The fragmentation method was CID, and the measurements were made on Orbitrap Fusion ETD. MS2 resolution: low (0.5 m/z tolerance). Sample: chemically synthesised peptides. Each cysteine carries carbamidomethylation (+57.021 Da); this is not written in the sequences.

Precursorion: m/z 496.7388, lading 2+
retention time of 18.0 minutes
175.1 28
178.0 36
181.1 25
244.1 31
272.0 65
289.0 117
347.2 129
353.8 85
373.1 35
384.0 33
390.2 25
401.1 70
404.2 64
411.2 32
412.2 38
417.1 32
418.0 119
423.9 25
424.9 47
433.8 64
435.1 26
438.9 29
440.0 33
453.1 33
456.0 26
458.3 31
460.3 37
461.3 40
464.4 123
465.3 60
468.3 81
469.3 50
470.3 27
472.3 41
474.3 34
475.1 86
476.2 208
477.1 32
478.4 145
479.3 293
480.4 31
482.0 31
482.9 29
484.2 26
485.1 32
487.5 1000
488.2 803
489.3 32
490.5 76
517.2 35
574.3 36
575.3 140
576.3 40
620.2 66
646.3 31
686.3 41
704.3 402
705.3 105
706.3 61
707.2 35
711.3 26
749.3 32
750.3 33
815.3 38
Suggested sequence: CQEVESLK
Posterior probability: 99%
Mods: only the fixed ones
Calculated mass: 991.4644 Da
Neutral mass: 991.463 Da
Specificity: one end was not made by the enzyme
Residues the ladder does not order: C1-Q2, S6-K8
Fragment ions: 487.5 = parent-H2O++, 704.3 = y6+, 476.2 = y4+, 575.3 = y5+, 347.2 = y3+, 418.0 = b3+, 289.0 = b2+, 705.3 = y6+ M+1, 401.1 = b3-NH3+, 272.0 = b2-NH3+, 686.3 = y6-H2O+, 576.3 = y5+ M+1, 517.2 = b4+, 477.1 = y4+ M+1, 646.3 = b5+, 458.3 = y4-H2O+, 390.2 = a3+